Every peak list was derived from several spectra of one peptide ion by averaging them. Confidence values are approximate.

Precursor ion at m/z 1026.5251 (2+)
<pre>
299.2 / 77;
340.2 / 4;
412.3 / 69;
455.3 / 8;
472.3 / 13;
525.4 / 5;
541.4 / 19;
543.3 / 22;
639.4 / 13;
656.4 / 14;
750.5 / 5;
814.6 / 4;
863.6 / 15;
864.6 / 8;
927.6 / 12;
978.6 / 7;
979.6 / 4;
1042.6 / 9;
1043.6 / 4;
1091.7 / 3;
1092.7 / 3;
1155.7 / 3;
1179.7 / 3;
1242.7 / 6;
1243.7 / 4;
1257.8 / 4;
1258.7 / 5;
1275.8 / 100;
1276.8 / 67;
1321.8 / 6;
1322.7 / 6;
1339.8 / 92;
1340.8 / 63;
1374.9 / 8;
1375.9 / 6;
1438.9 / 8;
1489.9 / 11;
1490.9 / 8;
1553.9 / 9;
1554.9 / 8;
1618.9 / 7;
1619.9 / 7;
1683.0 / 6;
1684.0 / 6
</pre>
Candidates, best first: {"AANLEDVPSLDLM[Oxidation]HELLR": "99%"}
Formula: C88H146N24O30S
Backbone bonds with an ion: 9 of 17
Order not shown by the fragments: A1-L4, M13-R18
Peak identities:
- y6, 814.6
- y7, 927.6
- y8, 1042.6
- y9, 1155.7
- y10, 1242.7
- y11, 1339.8
- y12, 1438.9
- y13, 1553.9
- y14, 1683.0
- y11-18, 1321.8
- y8 iso1, 1043.6
- y10 iso1, 1243.7
- y11 iso1, 1340.8
- y13 iso1, 1554.9
- y14 iso1, 1684.0

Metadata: Biological source: Zea mays. Which fragmentation method? HCD. MS2 resolution: low (0.5 m/z tolerance).